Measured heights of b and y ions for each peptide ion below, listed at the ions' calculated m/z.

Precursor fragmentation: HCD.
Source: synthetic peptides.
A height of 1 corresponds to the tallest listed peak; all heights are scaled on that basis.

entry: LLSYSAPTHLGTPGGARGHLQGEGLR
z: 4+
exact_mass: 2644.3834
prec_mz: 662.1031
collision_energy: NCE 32
ProductMz,relative abundance,Annotation
175.119,0.21,y1
227.175,0.46,b2
314.207,0.09,b3
345.224,0.06,y3
468.920,0.06,y14+++
604.991,0.23,y18+++
635.340,0.05,b6
638.673,0.08,y19+++
659.347,0.12,y6
671.024,0.44,y20+++
694.703,0.27,y21+++
702.876,0.35,y14++
723.714,0.37,y22+++
753.400,0.14,y15++
778.068,0.23,y23+++
781.911,0.71,y16++
807.079,1.00,y24+++
824.431,0.06,b25+++
838.453,0.48,y17++
844.774,0.12,y25+++
906.982,0.12,y18++
957.506,0.16,y19++
1006.033,0.39,y20++
1085.067,0.07,y22++

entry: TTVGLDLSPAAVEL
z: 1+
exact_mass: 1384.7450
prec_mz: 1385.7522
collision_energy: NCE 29
ProductMz,relative abundance,Annotation
203.103,0.01,b2
261.145,0.02,y2
302.171,0.01,b3
359.193,0.04,b4
360.213,0.02,y3
431.250,0.02,y4
472.277,0.04,b5
502.287,0.02,y5
587.304,0.15,b6
599.340,1.00,y6
686.372,0.21,y7
700.388,0.07,b7
787.420,0.15,b8
799.456,0.02,y8
884.472,0.02,b9
914.483,0.01,y9
955.509,0.05,b10
1026.547,0.10,b11
1084.589,0.01,y11
1125.615,0.07,b12
1183.657,0.01,y12
1254.658,0.04,b13

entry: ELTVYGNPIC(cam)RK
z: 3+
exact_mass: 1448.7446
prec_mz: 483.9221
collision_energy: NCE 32
ProductMz,relative abundance,Annotation
147.113,0.03,y1
243.134,0.07,b2
303.214,0.02,y2
337.194,0.38,y5++
344.182,0.01,b3
394.216,0.14,y6++
422.727,0.28,y7++
463.245,0.21,y3
504.258,1.00,y8++
553.792,0.17,y9++
576.329,0.10,y4
604.316,0.19,y10++
673.381,0.77,y5
787.424,0.09,y6
844.446,0.32,y7
1007.509,0.27,y8

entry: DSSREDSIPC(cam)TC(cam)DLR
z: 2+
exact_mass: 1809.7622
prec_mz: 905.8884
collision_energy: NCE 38
ProductMz,relative abundance,Annotation
175.119,0.24,y1
203.066,0.03,b2
288.203,1.00,y2
446.199,0.05,b4
461.199,0.02,y7++
563.261,0.03,y4
575.242,0.09,b5
664.308,0.04,y5
690.269,0.28,b6
761.343,0.02,y12++
777.301,0.13,b7
804.859,0.02,y13++
824.339,0.04,y6
848.375,0.26,y14++
890.385,0.17,b8
921.392,0.43,y7
1034.476,0.06,y8
1121.508,0.22,y9
1236.535,0.05,y10
1365.577,0.06,y11
1408.547,0.05,b12
1523.574,0.26,b13

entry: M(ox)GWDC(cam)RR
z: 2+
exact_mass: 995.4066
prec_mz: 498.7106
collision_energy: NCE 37
ProductMz,relative abundance,Annotation
175.119,1.00,y1
205.064,0.20,b2
303.642,0.19,y4++
391.143,0.13,b3
396.682,0.33,y5++
425.193,0.82,y6++
606.278,0.13,y4

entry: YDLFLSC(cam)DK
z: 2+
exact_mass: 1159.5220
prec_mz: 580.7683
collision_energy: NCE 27
ProductMz,relative abundance,Annotation
147.113,0.03,y1
262.140,0.05,y2
279.098,0.75,b2
385.181,0.01,y6++
392.182,0.37,b3
422.170,0.12,y3
441.723,0.06,y7++
509.202,0.58,y4
539.250,0.09,b4
622.286,0.92,y5
652.334,0.02,b5
739.366,0.01,b6
769.355,1.00,y6
882.439,0.75,y7
997.466,0.36,y8